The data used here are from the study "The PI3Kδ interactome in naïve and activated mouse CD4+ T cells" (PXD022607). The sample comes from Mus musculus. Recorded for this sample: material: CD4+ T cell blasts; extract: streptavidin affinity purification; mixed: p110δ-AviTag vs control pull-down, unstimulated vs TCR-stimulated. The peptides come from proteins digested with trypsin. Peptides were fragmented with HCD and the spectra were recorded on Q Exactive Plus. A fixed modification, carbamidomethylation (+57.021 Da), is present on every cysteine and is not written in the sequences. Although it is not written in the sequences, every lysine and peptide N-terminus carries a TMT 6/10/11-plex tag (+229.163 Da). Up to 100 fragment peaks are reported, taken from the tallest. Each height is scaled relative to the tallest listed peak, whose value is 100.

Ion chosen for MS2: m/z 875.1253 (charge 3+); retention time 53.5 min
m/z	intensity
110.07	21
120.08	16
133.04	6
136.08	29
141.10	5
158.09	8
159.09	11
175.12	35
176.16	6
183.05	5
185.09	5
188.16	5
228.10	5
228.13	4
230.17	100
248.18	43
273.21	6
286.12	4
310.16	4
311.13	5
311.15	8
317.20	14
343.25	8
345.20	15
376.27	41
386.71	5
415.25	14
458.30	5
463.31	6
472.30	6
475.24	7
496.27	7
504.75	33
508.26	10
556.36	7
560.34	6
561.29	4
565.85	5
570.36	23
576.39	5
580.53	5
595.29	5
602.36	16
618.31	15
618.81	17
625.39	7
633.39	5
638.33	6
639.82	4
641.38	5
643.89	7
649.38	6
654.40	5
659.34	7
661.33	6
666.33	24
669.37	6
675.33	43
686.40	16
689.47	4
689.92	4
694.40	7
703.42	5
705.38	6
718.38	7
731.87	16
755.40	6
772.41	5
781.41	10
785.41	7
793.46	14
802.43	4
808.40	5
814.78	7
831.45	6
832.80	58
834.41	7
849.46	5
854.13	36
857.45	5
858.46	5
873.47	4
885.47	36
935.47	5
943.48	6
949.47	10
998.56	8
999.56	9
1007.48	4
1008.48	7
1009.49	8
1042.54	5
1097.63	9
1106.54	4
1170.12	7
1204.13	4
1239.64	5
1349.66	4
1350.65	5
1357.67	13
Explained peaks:
* 175.12 = y1
* 705.38 = y7
* 949.47 = y9
* 475.24 = y9²⁺
* 1008.48 = b7
* 504.75 = b7²⁺
* 561.29 = b8²⁺
* 618.31 = b9²⁺
* 1349.66 = b10
* 675.33 = b10²⁺
* 731.87 = b11²⁺
* 781.41 = b12²⁺
* 158.09 = y1-NH3
* 834.41 = y8-H2O
* 885.47 = y9-CH4SO
* 998.56 = y10-CH4SO
* 1097.63 = y11-CH4SO
* 857.45 = y16-NH3²⁺
* 666.33 = b10-H2O²⁺
* 120.08 = Imm-F
* 230.17 = whole tag
* 618.81 = b9²⁺ isotope
* 999.56 = y10-CH4SO isotope
* 1009.49 = b7 isotope
* 1350.65 = b10 isotope
Proposed sequence: RGESSFDINNIVIPM(+15.99)SVAATTR
Confidence: 90%
Error: -3.7 ppm
Intensity explained: 39%
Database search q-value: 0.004
Organism: Mus musculus